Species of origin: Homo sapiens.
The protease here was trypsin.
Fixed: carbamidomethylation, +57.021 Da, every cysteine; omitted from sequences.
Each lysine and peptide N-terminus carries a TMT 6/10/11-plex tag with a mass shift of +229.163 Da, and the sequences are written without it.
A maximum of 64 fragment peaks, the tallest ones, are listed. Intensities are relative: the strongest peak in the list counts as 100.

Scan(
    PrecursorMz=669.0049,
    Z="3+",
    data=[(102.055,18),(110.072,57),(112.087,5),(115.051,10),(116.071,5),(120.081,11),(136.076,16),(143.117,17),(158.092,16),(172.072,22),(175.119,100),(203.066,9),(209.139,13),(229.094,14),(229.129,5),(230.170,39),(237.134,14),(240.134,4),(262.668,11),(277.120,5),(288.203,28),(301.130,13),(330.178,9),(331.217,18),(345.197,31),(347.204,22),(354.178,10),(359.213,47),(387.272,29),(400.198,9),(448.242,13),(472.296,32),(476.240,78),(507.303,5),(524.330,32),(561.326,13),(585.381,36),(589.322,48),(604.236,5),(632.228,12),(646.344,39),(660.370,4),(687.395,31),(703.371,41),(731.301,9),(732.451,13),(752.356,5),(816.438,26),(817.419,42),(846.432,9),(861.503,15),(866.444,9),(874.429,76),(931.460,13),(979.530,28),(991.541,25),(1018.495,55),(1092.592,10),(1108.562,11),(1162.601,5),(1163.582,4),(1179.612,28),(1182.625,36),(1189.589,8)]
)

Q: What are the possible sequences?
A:
  DMLGGNGISDEYHVIR [near certain]

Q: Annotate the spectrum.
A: 175.12: y1, 476.24: b2, 874.43: b7, 110.07: imm. H, 1018.50: y8, 589.32: b3, 703.37: b5, 230.17: cleaved tag, 646.34: b4, 524.33: y4, 345.20: b1, 687.40: y5, 387.27: y3, 288.20: y2, 816.44: y6, 172.07: internal-GN, 102.06: imm. E, 136.08: imm. Y, 158.09: y1-17, 237.13: internal-HV, 229.09: internal-GGN, 301.13: internal-YH, 209.14: internal-HV-28, 561.33: a3, 931.46: y7, 448.24: a2, 262.67: y4^2, 115.05: internal-GG, 846.43: a7, 203.07: internal-SD, 400.20: internal-YHV, 112.09: imm. R-17, 507.30: y4-17

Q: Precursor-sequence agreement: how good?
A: From the calculated m/z, 669.0052, an error of -0.4 ppm follows.

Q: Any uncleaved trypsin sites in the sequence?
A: Zero.

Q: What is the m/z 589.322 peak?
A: m/z 589.322 is assigned as b3, that is, the first 3 residues (DML), charge 1+.